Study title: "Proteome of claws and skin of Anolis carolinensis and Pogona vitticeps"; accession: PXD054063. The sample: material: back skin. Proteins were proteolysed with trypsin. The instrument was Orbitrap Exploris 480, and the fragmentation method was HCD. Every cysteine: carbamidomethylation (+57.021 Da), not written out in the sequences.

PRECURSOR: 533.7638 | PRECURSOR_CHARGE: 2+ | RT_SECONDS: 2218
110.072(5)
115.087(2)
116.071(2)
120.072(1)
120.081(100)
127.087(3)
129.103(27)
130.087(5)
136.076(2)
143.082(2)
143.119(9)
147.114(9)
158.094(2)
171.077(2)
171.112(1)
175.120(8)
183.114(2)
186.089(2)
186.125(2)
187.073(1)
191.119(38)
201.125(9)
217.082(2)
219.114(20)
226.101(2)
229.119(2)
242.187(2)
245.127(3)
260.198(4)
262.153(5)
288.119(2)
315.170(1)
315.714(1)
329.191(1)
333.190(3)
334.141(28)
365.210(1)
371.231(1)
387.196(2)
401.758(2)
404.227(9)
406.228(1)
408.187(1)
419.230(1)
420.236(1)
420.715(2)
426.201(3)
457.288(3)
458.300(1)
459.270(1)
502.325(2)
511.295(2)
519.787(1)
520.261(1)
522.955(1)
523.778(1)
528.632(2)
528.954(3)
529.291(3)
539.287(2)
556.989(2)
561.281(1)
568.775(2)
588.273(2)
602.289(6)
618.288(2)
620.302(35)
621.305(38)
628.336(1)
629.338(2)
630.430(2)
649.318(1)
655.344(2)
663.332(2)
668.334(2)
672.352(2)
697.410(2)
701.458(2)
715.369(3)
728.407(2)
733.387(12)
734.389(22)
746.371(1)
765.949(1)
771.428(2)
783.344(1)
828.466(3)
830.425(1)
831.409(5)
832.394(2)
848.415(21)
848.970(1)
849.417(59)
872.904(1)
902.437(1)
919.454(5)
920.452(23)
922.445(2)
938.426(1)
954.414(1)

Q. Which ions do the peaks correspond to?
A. 120.081 immonium F | 191.119 a2 | 620.302 y6 | 334.141 b3 | 848.415 y8 | 219.114 b2 | 733.387 y7 | 404.227 y4 | 201.125 LS internal | 175.120 y1 | 602.289 y6-H2O | 919.454 y9 | 262.153 y2 | 333.190 y3 | 245.127 y2-NH3 | 115.087 AA-CO internal | 158.094 y1-NH3 | 143.082 AA internal | 229.119 DL internal | 217.082 SE internal | 288.119 SEA internal | 183.114 LS-H2O internal | 187.073 AD internal

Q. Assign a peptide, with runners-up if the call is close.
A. FADLSEAASR (99%)

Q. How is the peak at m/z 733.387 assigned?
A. The ion observed at m/z 733.387 is y7. It represents the last 7 residues (LSEAASR), charge 1+.

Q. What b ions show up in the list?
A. b2 and b3.